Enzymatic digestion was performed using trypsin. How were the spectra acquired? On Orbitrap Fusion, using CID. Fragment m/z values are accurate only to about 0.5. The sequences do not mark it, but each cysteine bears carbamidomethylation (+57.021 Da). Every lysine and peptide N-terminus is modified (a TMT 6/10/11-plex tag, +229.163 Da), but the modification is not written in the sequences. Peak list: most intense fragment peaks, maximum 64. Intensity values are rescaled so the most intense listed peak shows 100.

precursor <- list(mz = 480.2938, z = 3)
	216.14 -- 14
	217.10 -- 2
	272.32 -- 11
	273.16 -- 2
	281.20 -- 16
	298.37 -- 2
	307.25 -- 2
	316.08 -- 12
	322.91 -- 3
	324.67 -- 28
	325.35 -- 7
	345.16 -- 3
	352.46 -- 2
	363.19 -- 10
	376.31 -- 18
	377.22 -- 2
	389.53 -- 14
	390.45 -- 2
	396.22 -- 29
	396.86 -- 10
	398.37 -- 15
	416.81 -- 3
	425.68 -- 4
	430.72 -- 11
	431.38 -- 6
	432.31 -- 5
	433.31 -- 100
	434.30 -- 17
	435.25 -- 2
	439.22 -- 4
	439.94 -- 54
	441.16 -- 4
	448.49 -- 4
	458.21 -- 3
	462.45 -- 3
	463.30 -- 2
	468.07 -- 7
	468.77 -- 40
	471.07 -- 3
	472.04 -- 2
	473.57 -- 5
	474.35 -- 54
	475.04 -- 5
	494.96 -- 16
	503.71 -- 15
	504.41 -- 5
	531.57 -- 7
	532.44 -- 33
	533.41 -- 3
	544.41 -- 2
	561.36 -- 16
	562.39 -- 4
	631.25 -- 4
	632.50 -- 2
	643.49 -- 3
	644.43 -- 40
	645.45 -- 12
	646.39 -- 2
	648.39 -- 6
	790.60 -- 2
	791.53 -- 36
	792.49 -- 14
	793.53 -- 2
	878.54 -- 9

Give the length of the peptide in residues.
Length: 9 residues.

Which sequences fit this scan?
STLLFSQGK
Conf.: 0.99
Competing matches: none in contention

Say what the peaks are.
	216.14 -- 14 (?)
	217.10 -- 2 (?)
	272.32 -- 11 (?)
	273.16 -- 2 (?)
	281.20 -- 16 (y3²⁺)
	298.37 -- 2 (?)
	307.25 -- 2 (?)
	316.08 -- 12 (?)
	322.91 -- 3 (b4²⁺)
	324.67 -- 28 (y4²⁺)
	325.35 -- 7 (?)
	345.16 -- 3 (?)
	352.46 -- 2 (?)
	363.19 -- 10 (?)
	376.31 -- 18 (y1)
	377.22 -- 2 (y1 M+1)
	389.53 -- 14 (?)
	390.45 -- 2 (?)
	396.22 -- 29 (b5²⁺)
	396.86 -- 10 (?)
	398.37 -- 15 (y5²⁺)
	416.81 -- 3 (?)
	425.68 -- 4 (?)
	430.72 -- 11 (b6-H2O²⁺)
	431.38 -- 6 (?)
	432.31 -- 5 (?)
	433.31 -- 100 (y2)
	434.30 -- 17 (y2 M+1)
	435.25 -- 2 (?)
	439.22 -- 4 (?)
	439.94 -- 54 (b6²⁺)
	441.16 -- 4 (?)
	448.49 -- 4 (?)
	458.21 -- 3 (?)
	462.45 -- 3 (?)
	463.30 -- 2 (?)
	468.07 -- 7 (?)
	468.77 -- 40 (?)
	471.07 -- 3 (?)
	472.04 -- 2 (?)
	473.57 -- 5 (?)
	474.35 -- 54 (precursor-H2O³⁺)
	475.04 -- 5 (?)
	494.96 -- 16 (b7-H2O²⁺)
	503.71 -- 15 (b7²⁺)
	504.41 -- 5 (?)
	531.57 -- 7 (?)
	532.44 -- 33 (b8²⁺)
	533.41 -- 3 (?)
	544.41 -- 2 (?)
	561.36 -- 16 (y3)
	562.39 -- 4 (y3 M+1)
	631.25 -- 4 (?)
	632.50 -- 2 (?)
	643.49 -- 3 (?)
	644.43 -- 40 (b4)
	645.45 -- 12 (b4 M+1)
	646.39 -- 2 (?)
	648.39 -- 6 (y4)
	790.60 -- 2 (?)
	791.53 -- 36 (b5)
	792.49 -- 14 (b5 M+1)
	793.53 -- 2 (?)
	878.54 -- 9 (b6)

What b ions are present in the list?
b4, b5, b6, b7 and b8.

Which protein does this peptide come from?
General transcription factor 3C polypeptide 3 (GTF3C3, Q9Y5Q9), residues 540 to 548.

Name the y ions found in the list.
y1, y2, y3, y4 and y5.